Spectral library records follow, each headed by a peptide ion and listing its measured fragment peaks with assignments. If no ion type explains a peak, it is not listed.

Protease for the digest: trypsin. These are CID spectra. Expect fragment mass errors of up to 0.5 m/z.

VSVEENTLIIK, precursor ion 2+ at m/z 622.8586
260.09   26% y_2
268.12   17% b_3-H2O
373.18   20% y_3
415.02   13% b_4
480.11   6% y_8^2
486.26   10% y_4
529.94   100% y_9^2
573.16   23% y_10^2
587.43   15% y_5
614.17   66% prec-H2O^2
701.42   27% y_6
702.33   8% y_6 isotope
830.35   37% y_7
872.29   10% b_8
959.48   56% y_8
960.40   29% y_8 isotope
967.29   12% b_9-H2O
985.28   15% b_9
986.34   6% b_9 isotope
1058.44   24% y_9
1098.50   15% b_10
1099.56   7% b_10 isotope
Estimated confidence: 99%

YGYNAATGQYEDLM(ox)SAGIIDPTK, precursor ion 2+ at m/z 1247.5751
460.11   45% y_4
743.26   87% y_7
744.32   45% y_7 isotope
814.41   36% y_8
901.34   53% y_9
909.19   36% b_9-NH3
926.40   41% b_9
1048.33   65% y_10
1161.56   53% y_11
1276.41   97% y_12
1277.46   62% y_12 isotope
1405.43   64% y_13
1406.36   61% y_13 isotope
1568.60   88% y_14
1569.60   100% y_14 isotope
1753.67   85% y_16
1754.57   92% y_16 isotope
1854.65   50% y_17
Estimated confidence: 99%